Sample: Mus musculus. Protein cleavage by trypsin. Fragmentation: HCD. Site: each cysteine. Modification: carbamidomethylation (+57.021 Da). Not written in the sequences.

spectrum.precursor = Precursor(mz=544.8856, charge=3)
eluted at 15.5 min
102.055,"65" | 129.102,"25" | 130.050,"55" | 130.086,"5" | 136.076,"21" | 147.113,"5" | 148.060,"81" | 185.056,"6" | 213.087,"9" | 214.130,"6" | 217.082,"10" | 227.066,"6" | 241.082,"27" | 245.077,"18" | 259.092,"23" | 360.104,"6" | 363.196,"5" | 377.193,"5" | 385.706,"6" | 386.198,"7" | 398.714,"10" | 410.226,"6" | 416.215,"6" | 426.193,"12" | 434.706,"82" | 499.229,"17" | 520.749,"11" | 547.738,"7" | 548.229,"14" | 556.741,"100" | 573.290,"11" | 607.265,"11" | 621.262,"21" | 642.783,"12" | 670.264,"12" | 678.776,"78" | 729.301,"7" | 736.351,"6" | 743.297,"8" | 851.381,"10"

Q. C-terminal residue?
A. Residue: glutamate (E).

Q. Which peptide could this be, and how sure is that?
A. {"RNRYYDEDEDEE": "99%"}

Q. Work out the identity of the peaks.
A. 102.055 imm. E | 130.050 y1-H2O | 136.076 imm. Y | 148.060 y1 | 214.130 b3^2 | 217.082 int(DE-CO) | 227.066 int(DE-H2O) | 245.077 int(DE) | 259.092 y2-H2O | 360.104 int(DED) | 377.193 b5^2 | 410.226 b3-NH3 | 426.193 b6-NH3^2 | 434.706 b6^2 | 499.229 b7^2 | 547.738 b8-H2O^2 | 548.229 b8-NH3^2 | 556.741 b8^2 | 573.290 b4-NH3 | 621.262 b9^2 | 670.264 b10-NH3^2 | 678.776 b10^2 | 736.351 b5-NH3 | 743.297 b11^2 | 851.381 b6-NH3

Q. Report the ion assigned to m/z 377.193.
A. The peak at m/z 377.193 is the ion b5^2, which here means the first 5 residues (RNRYY), charge 2+.